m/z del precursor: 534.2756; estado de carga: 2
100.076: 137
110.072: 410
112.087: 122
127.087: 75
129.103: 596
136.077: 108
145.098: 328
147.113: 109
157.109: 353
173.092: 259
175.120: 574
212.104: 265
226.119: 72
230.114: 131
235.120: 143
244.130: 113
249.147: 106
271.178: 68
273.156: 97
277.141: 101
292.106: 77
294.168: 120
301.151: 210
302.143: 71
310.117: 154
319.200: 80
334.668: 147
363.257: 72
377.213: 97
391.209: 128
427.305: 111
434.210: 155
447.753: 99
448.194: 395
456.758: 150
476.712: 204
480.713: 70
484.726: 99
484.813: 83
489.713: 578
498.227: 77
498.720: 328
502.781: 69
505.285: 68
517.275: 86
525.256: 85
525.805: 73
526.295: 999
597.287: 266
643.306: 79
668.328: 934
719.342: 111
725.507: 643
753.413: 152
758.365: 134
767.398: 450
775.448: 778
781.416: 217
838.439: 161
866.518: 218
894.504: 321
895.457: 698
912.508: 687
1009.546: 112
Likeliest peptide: ATGAVAYDATK
How sure: 0.99
Mods: none
Theoretical neutral mass: 1066.5295 Da
Precursor mass error: +6.7 ppm
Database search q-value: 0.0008
Source protein: Putative adenylylsulfate reductase-associated electron transfer protein QmoB (SAMN02745219_03060, A0A1M6L585)
Residues: 247-257
Stretches of unproven order: A1-T2, Y7-D8, A9-T10
Peak labels:
100.076: 137 [unknown]
110.072: 410 [unknown]
112.087: 122 [unknown]
127.087: 75 [unknown]
129.103: 596 [y1-H2O]
136.077: 108 [imm Y]
145.098: 328 [a2]
147.113: 109 [y1]
157.109: 353 [unknown]
173.092: 259 [b2]
175.120: 574 [unknown]
212.104: 265 [b3-H2O]
226.119: 72 [unknown]
230.114: 131 [b3]
235.120: 143 [unknown]
244.130: 113 [unknown]
249.147: 106 [unknown]
271.178: 68 [unknown]
273.156: 97 [a4]
277.141: 101 [unknown]
292.106: 77 [unknown]
294.168: 120 [unknown]
301.151: 210 [b4]
302.143: 71 [unknown]
310.117: 154 [unknown]
319.200: 80 [y3]
334.668: 147 [y6++]
363.257: 72 [unknown]
377.213: 97 [unknown]
391.209: 128 [unknown]
427.305: 111 [unknown]
434.210: 155 [unknown]
447.753: 99 [unknown]
448.194: 395 [unknown]
456.758: 150 [unknown]
476.712: 204 [unknown]
480.713: 70 [unknown]
484.726: 99 [unknown]
484.813: 83 [unknown]
489.713: 578 [unknown]
498.227: 77 [unknown]
498.720: 328 [unknown]
502.781: 69 [unknown]
505.285: 68 [unknown]
517.275: 86 [unknown]
525.256: 85 [unknown]
525.805: 73 [unknown]
526.295: 999 [unknown]
597.287: 266 [y5]
643.306: 79 [unknown]
668.328: 934 [y6]
719.342: 111 [unknown]
725.507: 643 [unknown]
753.413: 152 [unknown]
758.365: 134 [unknown]
767.398: 450 [y7]
775.448: 778 [unknown]
781.416: 217 [unknown]
838.439: 161 [y8]
866.518: 218 [unknown]
894.504: 321 [unknown]
895.457: 698 [y9]
912.508: 687 [unknown]
1009.546: 112 [unknown]

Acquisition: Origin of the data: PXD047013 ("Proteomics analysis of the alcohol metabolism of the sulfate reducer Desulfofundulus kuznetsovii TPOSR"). The origin of the sample is Desulfofundulus sp. TPOSR. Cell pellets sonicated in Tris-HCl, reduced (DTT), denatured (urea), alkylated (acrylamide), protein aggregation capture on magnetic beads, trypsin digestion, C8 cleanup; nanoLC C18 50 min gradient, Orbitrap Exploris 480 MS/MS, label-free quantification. Experimental condition: strain: TPOSR (DSM 110707); genome: GCF_011393055.1; material: cells; treatment: lactate (20 mM) as electron donor; time: mid-exponential phase. The proteins underwent trypsin digestion. Note that the data were acquired on Orbitrap Exploris 480 with HCD fragmentation.